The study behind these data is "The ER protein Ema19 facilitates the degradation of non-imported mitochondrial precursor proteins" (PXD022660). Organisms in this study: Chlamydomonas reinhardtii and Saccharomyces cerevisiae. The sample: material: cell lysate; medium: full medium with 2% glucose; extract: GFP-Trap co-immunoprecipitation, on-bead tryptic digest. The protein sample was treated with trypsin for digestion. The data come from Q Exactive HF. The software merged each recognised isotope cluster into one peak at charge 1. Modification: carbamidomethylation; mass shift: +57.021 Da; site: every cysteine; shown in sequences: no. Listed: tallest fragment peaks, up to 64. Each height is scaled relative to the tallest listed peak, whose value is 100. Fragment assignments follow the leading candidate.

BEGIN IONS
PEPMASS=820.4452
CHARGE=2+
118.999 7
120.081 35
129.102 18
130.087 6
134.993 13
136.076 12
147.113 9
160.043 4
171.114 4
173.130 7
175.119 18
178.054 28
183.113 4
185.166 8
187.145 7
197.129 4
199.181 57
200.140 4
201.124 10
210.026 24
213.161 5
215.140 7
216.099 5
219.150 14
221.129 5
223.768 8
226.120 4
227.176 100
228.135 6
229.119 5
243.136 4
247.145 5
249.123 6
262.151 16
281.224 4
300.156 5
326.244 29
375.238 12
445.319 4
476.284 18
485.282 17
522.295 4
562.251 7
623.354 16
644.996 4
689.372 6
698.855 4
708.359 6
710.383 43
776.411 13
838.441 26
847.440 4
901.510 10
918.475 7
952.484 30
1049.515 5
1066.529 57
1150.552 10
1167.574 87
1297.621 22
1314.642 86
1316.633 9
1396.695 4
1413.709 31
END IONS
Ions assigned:
y1 +R: 175.119
y2 +S: 262.151
y3 +L: 375.238
y4 +T: 476.284
y5 +F: 623.354
y6 +S: 710.383
y7 +Q: 838.441
y8 +N: 952.484
y9 +N: 1066.529
y10 +T: 1167.574
y11 +F: 1314.642
y12 +V: 1413.709
b2 +LL: 227.176
b3 +V: 326.244
y10-NH3: 1150.552
y11-NH3: 1297.621
y12-NH3: 1396.695
a2: 199.181
int(LS-CO): 173.130
int(LS-H2O): 183.113
int(LV-CO): 185.166
int(TL-CO): 187.145
int(TL-H2O): 197.129
int(LS): 201.124
int(LV): 213.161
int(TL): 215.140
int(TN): 216.099
int(VF-CO): 219.150
int(FT-CO): 221.129
int(VF): 247.145
int(FT): 249.123
imm(F): 120.081
Likeliest peptide: LLVFTNNQSFTLSR
Conf.: 99%
Modified residues: none; Elemental formula: C74H118N20O22; Theoretical neutral mass: 1638.8730 Da; Intensity explained: 75%; Backbone bonds with an ion: 12 of 13; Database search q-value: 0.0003; Protein's organism: Saccharomyces cerevisiae; Neutral mass: 1638.876 Da; Stretches of unproven order: none